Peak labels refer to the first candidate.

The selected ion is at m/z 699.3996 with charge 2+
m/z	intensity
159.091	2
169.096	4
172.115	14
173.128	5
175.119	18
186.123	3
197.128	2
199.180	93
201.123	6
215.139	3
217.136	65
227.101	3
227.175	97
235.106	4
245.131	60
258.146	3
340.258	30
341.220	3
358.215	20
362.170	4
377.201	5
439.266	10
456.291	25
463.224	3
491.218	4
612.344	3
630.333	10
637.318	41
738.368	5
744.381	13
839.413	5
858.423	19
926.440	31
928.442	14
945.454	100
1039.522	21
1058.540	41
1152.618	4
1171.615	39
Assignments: y1 = 175.119, y4 = 456.291, y5 = 630.333, y6 = 744.381, y7 = 858.423, y8 = 945.454, y9 = 1058.540, y10 = 1171.615, b2 = 227.175, b3 = 340.258, y4-NH3 = 439.266, a2 = 199.180, int PA = 169.096, int IS-CO = 173.128, int IS = 201.123
Matches:
  LILISNNC(pam)PALR, 90%
Calculated mass: 1396.7861 Da
Explained intensity: 61%
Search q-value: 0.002
Residues the ladder does not order: P9-L11

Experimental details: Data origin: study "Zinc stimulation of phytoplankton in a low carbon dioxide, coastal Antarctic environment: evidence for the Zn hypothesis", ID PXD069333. Experimental condition: organism: marine phytoplankton community (marine metagenome); material: seawater particulate biomass on GFF filter; setting: coastal Antarctic surface ocean, shipboard incubation. Cleavage enzyme: trypsin. MS/MS acquired on Orbitrap Fusion.